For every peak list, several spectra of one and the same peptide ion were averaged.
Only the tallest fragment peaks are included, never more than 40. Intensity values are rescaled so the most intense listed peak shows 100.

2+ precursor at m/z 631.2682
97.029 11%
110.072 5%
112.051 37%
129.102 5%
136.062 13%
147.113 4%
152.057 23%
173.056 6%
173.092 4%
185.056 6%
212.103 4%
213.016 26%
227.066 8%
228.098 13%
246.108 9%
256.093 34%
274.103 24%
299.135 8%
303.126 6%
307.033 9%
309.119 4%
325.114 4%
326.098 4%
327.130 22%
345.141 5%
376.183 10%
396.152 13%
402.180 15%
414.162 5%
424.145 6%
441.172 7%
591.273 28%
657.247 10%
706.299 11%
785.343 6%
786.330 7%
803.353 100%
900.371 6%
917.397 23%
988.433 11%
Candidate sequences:
1. DGTANPDSQNDK | very strong
Modifications: none
Share of listed intensity explained: 65%
Bond coverage: 8 of 11
Taxon: Escherichia coli
Stretches of unproven order: D1-G2, S8-Q9, N10-D11
Assigned peaks:
147.113,y1
376.183,y3
591.273,y5
706.299,y6
803.353,y7
402.180,y7^2
917.397,y8
988.433,y9
173.056,b2
274.103,b3
345.141,b4
129.102,y1-H2O
785.343,y7-H2O
786.330,y7-NH3
900.371,y8-NH3
256.093,b3-H2O
327.130,b4-H2O
441.172,b5-H2O
246.108,a3
173.092,int TA
212.103,int NP
414.162,int NPDS
657.247,int PDSQND

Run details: Taxonomy: Escherichia coli. The peptide ions were fragmented by HCD.